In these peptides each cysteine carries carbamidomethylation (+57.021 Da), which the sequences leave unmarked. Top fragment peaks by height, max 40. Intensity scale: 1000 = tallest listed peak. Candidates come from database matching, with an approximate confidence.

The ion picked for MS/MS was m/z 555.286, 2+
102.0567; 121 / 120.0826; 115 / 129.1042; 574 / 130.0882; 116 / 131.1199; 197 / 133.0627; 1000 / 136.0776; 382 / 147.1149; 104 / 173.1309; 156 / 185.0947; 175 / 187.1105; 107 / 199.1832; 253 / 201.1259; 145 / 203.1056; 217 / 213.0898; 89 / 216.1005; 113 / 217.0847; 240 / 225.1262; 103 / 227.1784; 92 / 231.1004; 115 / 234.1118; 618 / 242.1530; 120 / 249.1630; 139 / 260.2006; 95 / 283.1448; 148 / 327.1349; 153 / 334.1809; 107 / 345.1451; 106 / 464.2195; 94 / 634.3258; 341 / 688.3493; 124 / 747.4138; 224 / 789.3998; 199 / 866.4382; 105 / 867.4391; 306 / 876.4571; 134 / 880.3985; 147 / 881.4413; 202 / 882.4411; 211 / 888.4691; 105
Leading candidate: DGKYGLIETN (firm, 99%)
Modifications: none | Elemental formula: C48H76N12O18 | Calculated monoisotopic mass: 1108.5401 Da | Matched intensity: 54% | Neutral mass: 1108.557 Da
Fragment annotation:
102.0567; 121 [imm. E] / 120.0826; 115 [none] / 129.1042; 574 [none] / 130.0882; 116 [none] / 131.1199; 197 [none] / 133.0627; 1000 [y1] / 136.0776; 382 [imm. Y] / 147.1149; 104 [none] / 173.1309; 156 [none] / 185.0947; 175 [none] / 187.1105; 107 [none] / 199.1832; 253 [internal-LI-28] / 201.1259; 145 [none] / 203.1056; 217 [internal-ET-28] / 213.0898; 89 [internal-ET-18] / 216.1005; 113 [y2-18] / 217.0847; 240 [y2-17] / 225.1262; 103 [none] / 227.1784; 92 [internal-LI] / 231.1004; 115 [internal-ET] / 234.1118; 618 [y2] / 242.1530; 120 [none] / 249.1630; 139 [none] / 260.2006; 95 [none] / 283.1448; 148 [b3-18] / 327.1349; 153 [none] / 334.1809; 107 [internal-YGL] / 345.1451; 106 [y3-18] / 464.2195; 94 [b4] / 634.3258; 341 [b6] / 688.3493; 124 [none] / 747.4138; 224 [b7] / 789.3998; 199 [none] / 866.4382; 105 [none] / 867.4391; 306 [none] / 876.4571; 134 [b8] / 880.3985; 147 [none] / 881.4413; 202 [none] / 882.4411; 211 [none] / 888.4691; 105 [none]

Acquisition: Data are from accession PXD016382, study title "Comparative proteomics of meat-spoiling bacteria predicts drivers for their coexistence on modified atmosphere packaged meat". The digestion used trypsin. Instrument and fragmentation method: Q Exactive HF-X, HCD.